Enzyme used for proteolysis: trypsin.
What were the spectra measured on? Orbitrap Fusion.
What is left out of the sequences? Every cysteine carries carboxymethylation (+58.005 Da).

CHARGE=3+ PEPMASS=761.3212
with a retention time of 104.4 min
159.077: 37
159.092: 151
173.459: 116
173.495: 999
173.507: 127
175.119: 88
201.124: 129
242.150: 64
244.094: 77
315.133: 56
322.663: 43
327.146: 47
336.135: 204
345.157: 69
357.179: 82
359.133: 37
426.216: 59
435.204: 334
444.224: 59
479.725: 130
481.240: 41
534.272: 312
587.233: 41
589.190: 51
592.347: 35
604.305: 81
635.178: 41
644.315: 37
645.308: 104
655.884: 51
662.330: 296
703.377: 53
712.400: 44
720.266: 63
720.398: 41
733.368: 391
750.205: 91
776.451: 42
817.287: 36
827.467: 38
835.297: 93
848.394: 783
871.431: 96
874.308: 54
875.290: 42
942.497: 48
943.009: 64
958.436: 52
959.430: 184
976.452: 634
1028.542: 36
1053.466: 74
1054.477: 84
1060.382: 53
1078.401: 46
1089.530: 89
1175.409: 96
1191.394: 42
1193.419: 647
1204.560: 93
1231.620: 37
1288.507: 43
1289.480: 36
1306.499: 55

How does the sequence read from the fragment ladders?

The precursor ion at m/z 761.3212 carries charge 3+, so its neutral mass is 2280.942 Da.

y ladder, starting at 19.018 for water plus a proton, read from the C-terminus:
y1 175.119: +156.101 = R
y2 336.135: +161.016 = C(+58.01)
y3 435.204: +99.069 = V
y4 534.272: +99.068 = V
y5 662.330: +128.058 = Q
y6 733.368: +71.038 = A
y7 848.394: +115.026 = D
y8 976.452: +128.058 = Q
y9 1089.530: +113.078 = L/I
y10 1204.560: +115.030 = D
MH+ - last y ion: 1077.39 = a gap that this step does not resolve

b ladder (N-terminus first), start = proton (1.007):
b ion 345.157: +344.150 = a gap that this step does not resolve
b ion 444.224: +99.067 = V
b ion 720.266: +276.042 = perhaps C(+58.01) + D (order unknown)
b ion 835.297: +115.031 = D
b ion 1078.401: +243.104 = perhaps D + K, or D + Q, or E + N, or G + W (order unknown)
b ion 1193.419: +115.018 = D
b ion 1306.499: +113.080 = L/I

These singly charged ions give only part of the sequence: [344.150 Da]V[276.042 Da]D[243.104 Da]DLQDAQVVCR. I and L are not distinguished.

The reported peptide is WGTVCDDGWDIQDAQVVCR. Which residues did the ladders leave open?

Gap 344.150 -> WGT (344.148)
Gap 276.042 -> C(cm)D (276.042)
Gap 243.104 -> GW (243.101)
Calculated mass 2280.942 Da; observed 2280.942 Da.

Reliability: 0.98
Ion assignments: 159.077 is int GT | 159.092 is imm W | 175.119 is y1+ | 201.124 is int TV | 242.150 is int IQ | 244.094 is int QD | 315.133 is int QDA | 327.146 is b3-H2O+ | 336.135 is y2+ | 345.157 is b3+ | 357.179 is int DIQ | 359.133 is int DGW | 426.216 is b4-H2O+ | 435.204 is y3+ | 444.224 is b4+ | 479.725 is y8-H2O++ | 534.272 is y4+ | 587.233 is b5-H2O+ | 645.308 is y5-NH3+ | 662.330 is y5+ | 720.266 is b6+ | 733.368 is y6+ | 817.287 is b7-H2O+ | 835.297 is b7+ | 848.394 is y7+ | 874.308 is b8-H2O+ | 958.436 is y8-H2O+ | 959.430 is y8-NH3+ | 976.452 is y8+ | 1060.382 is b9-H2O+ | 1078.401 is b9+ | 1089.530 is y9+ | 1175.409 is b10-H2O+ | 1193.419 is b10+ | 1204.560 is y10+ | 1288.507 is b11-H2O+ | 1306.499 is b11+